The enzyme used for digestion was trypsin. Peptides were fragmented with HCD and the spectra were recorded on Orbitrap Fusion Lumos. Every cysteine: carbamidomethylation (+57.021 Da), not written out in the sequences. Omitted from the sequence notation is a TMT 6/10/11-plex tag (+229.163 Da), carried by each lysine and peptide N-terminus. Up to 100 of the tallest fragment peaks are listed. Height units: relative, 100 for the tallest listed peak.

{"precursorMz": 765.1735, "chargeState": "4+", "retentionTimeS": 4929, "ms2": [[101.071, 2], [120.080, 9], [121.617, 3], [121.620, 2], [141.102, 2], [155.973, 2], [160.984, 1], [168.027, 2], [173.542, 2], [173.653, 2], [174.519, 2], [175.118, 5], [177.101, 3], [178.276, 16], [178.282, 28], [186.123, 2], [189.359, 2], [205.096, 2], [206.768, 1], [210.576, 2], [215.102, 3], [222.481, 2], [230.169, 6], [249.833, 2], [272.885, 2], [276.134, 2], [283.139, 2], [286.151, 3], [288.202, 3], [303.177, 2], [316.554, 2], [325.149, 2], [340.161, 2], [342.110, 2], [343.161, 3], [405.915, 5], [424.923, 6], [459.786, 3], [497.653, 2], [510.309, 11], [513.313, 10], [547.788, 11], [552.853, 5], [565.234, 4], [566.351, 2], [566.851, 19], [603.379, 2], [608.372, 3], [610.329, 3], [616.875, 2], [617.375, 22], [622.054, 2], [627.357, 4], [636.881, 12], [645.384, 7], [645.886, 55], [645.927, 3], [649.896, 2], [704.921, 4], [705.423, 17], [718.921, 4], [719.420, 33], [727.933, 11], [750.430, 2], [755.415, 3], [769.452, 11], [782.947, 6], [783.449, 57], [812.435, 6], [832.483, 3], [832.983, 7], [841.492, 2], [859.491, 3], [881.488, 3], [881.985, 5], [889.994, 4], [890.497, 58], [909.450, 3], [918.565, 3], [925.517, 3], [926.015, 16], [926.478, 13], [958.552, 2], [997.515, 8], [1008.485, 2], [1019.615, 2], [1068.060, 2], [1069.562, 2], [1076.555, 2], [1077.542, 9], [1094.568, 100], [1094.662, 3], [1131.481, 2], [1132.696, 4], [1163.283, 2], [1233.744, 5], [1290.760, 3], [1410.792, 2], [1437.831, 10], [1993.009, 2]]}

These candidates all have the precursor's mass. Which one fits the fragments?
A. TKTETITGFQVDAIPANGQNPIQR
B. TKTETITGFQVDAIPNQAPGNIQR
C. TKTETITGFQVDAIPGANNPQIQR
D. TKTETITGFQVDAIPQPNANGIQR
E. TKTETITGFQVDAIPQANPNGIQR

Answer: A
Tally of matched b and y ions: 26 for A, 22 for B, 22 for C, 21 for D and 21 for E.

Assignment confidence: 0.99
Explained peaks: 175.118 [y1]; 303.177 [y2]; 513.313 [y4]; 627.357 [y5]; 755.415 [y6]; 812.435 [y7]; 926.478 [y8]; 997.515 [y9]; 1094.568 [y10]; 547.788 [y10++]; 918.565 [b4]; 459.786 [b4++]; 1019.615 [b5]; 510.309 [b5++]; 1132.696 [b6]; 566.851 [b6++]; 1233.744 [b7]; 617.375 [b7++]; 1290.760 [b8]; 645.886 [b8++]; 1437.831 [b9]; 719.420 [b9++]; 783.449 [b10++]; 832.983 [b11++]; 890.497 [b12++]; 926.015 [b13++]; 286.151 [y2-NH3]; 610.329 [y5-NH3]; 909.450 [y8-NH3]; 1077.542 [y10-NH3]; 608.372 [b7-H2O++]; 636.881 [b8-H2O++]; 881.488 [b12-H2O++]; 881.985 [b12-NH3++]; 177.101 [internal-GF-CO]; 205.096 [internal-GF]; 215.102 [internal-VD]; 276.134 [internal-FQ]; 283.139 [internal-PAN]; 340.161 [internal-QNP]; 343.161 [internal-QVD]; 101.071 [Imm-Q]; 120.080 [Imm-F]; 230.169 [whole tag]